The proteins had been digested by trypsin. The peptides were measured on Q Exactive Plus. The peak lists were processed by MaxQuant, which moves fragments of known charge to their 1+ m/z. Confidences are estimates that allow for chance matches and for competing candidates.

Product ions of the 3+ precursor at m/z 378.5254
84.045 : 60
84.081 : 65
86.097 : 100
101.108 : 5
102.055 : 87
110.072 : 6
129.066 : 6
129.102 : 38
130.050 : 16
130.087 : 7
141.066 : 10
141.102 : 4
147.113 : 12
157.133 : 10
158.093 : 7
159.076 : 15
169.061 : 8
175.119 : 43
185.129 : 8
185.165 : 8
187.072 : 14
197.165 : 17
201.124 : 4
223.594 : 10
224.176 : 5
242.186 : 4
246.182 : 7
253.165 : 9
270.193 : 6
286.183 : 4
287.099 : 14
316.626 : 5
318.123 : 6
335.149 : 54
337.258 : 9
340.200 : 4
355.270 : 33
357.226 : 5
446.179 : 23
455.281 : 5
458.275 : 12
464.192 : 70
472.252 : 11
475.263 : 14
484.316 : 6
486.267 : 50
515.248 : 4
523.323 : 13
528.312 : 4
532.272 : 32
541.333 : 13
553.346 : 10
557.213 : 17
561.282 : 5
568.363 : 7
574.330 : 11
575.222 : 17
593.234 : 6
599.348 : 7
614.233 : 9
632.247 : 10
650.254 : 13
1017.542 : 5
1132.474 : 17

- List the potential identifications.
  - KLLEGEEC(cam)R, probability 0.99

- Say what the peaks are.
  175.119 (y1), 335.149 (y2), 464.192 (y3), 593.234 (y4), 650.254 (y5), 242.186 (b2), 355.270 (b3), 484.316 (b4), 541.333 (b5), 158.093 (y1-NH3), 318.123 (y2-NH3), 446.179 (y3-H2O), 223.594 (y3-H2O²⁺), 575.222 (y4-H2O), 632.247 (y5-H2O), 316.626 (y5-H2O²⁺), 224.176 (b2-H2O), 337.258 (b3-H2O), 523.323 (b5-H2O), 101.108 (a1), 159.076 (internal EG-CO), 169.061 (internal EG-H2O), 187.072 (internal EG), 84.045 (imm(E-H2O)), 84.081 (imm(K-NH3)), 86.097 (imm(L/I)), 102.055 (imm(E))

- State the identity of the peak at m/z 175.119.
  m/z 175.119: y1, the last residue (R), charge 1+.